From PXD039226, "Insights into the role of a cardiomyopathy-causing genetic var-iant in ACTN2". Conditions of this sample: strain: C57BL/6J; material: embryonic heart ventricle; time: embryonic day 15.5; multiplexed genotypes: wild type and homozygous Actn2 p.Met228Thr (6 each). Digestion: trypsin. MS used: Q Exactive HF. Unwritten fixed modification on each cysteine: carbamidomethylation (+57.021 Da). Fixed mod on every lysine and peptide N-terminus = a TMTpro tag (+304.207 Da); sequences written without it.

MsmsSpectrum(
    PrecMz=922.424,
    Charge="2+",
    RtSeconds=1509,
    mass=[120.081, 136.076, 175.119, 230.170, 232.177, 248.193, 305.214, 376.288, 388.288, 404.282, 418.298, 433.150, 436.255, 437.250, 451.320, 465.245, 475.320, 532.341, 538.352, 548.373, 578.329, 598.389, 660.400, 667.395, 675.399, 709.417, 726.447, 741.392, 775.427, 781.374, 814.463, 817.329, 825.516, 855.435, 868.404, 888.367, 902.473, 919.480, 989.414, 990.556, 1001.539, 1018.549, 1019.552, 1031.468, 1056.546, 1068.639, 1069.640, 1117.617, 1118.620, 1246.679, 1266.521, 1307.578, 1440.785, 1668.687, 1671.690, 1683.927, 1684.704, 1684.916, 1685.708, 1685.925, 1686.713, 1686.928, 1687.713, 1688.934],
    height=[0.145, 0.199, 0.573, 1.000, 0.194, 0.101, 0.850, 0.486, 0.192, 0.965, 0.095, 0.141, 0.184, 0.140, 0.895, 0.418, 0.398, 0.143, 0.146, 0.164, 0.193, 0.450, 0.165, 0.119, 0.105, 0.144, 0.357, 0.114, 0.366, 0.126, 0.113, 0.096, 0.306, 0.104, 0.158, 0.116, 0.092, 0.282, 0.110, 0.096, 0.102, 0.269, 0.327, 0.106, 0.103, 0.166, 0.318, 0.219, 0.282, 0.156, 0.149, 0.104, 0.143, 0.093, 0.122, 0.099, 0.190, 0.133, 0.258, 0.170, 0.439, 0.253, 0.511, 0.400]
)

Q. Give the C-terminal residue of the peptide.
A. It is arginine (R).

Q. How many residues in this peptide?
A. It has 12 residues.

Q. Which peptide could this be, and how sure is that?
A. {"CIYNTAGFYCDR": 0.99}

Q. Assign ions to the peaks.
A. 175.119 [y1+], 817.329 [y6+], 888.367 [y7+], 989.414 [y8+], 1266.521 [y10+], 465.245 [b1+], 578.329 [b2+], 741.392 [b3+], 855.435 [b4+], 433.150 [y3-NH3+], 437.250 [a1+], 120.081 [immonium F], 136.076 [immonium Y], 305.214 [whole tag]

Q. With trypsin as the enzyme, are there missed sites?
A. It has none.

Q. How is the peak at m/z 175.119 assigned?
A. For m/z 175.119, the assignment is y1+: the last residue (R), charge 1+.